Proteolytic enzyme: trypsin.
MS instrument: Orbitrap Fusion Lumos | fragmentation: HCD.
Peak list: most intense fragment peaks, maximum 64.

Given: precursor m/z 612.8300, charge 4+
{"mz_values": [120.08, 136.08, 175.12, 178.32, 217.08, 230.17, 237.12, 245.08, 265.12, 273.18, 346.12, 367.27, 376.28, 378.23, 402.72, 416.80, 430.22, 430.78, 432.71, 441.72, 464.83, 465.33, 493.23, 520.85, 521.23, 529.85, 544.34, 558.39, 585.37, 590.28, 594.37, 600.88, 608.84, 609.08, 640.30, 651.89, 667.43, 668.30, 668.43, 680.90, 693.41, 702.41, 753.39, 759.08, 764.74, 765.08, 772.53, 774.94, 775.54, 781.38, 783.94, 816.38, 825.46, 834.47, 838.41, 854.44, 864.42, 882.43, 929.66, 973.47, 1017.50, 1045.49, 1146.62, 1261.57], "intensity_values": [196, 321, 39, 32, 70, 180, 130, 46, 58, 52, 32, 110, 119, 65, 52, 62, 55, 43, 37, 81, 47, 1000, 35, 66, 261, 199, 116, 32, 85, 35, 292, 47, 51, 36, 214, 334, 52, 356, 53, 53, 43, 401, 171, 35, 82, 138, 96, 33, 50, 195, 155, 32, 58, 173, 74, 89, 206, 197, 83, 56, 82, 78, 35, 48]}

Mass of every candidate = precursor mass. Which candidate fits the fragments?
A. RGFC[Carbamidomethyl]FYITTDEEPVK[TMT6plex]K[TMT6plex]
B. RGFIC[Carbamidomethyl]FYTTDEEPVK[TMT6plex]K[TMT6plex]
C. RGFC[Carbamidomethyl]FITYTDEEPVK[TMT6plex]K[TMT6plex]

C, peptide RGFC[Carbamidomethyl]FITYTDEEPVK[TMT6plex]K[TMT6plex]. Match counts for b and y ions: 15 for A, 15 for B and 19 for C.

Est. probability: 0.99
Fragment assignments: y1 +K[TMT6plex] = 376.28, y2^2+ +K[TMT6plex] = 367.27, y3^2+ +V = 416.80, y4 +P = 929.66, y4^2+ = 465.33, y5^2+ +E = 529.85, y6^2+ +E = 594.37, y7^2+ +D = 651.89, y8^2+ +T = 702.41, y9^2+ +Y = 783.94, y10^2+ +T = 834.47, y15^3+ = 764.74, b4 = 521.23, b5 +F = 668.30, b6 +I = 781.38, b7 +T = 882.43, b7^2+ = 441.72, b8 +Y = 1045.49, b10 +TD = 1261.57, y5-H2O^2+ = 520.85, y6-H2O^2+ = 585.37, y8-H2O^2+ = 693.41, y9-H2O^2+ = 774.94, y10-H2O^2+ = 825.46, b7-H2O = 864.42, b7-H2O^2+ = 432.71, a4 = 493.23, a5 = 640.30, a6 = 753.39, a7 = 854.44, a8 = 1017.50, int. TD = 217.08, int. TY-CO = 237.12, int. DE = 245.08, int. TY = 265.12, int. TDE = 346.12, immonium F = 120.08, immonium Y = 136.08, intact tag = 230.17, y15^3+ 13C = 765.08